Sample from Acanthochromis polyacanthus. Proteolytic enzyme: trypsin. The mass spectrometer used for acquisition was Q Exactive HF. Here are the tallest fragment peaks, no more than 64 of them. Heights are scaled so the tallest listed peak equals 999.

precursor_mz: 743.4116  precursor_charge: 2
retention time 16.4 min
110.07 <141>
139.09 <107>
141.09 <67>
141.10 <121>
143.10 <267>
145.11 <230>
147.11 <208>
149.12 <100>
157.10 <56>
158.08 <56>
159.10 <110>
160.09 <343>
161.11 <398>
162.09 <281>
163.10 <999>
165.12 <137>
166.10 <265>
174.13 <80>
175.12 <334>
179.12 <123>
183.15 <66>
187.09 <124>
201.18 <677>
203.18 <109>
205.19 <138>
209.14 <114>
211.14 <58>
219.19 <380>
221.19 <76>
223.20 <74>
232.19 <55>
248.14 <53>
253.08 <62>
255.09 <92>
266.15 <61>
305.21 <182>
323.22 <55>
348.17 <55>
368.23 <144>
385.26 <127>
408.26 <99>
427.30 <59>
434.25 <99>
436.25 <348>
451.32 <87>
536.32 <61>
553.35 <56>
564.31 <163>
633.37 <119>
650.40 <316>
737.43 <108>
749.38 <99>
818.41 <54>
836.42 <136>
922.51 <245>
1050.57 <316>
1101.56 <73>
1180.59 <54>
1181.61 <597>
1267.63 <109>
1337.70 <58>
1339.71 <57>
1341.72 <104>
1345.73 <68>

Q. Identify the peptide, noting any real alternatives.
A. [+304.2054]-MQGQSPPAPIR
Match probability: 99%
Other possibilities: none

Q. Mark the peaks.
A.
175.12 y1
266.15 int(PPA)
305.21 tag ion
368.23 y3-NH3
385.26 y3
408.26 a1
436.25 b1
536.32 a2
553.35 y5
564.31 b2
633.37 y6-NH3
650.40 y6
737.43 y7
749.38 b4
818.41 b5-H2O
836.42 b5
922.51 y9
1050.57 y10
1101.56 b8

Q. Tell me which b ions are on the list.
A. b1, b2, b4, b5 and b8.

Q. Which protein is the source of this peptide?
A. Cytoskeleton associated protein 5 (A0A3Q1HL03), residues 698 to 708.

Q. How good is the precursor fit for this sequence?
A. The calculated m/z comes out at 743.4111, for an error of +0.7 ppm.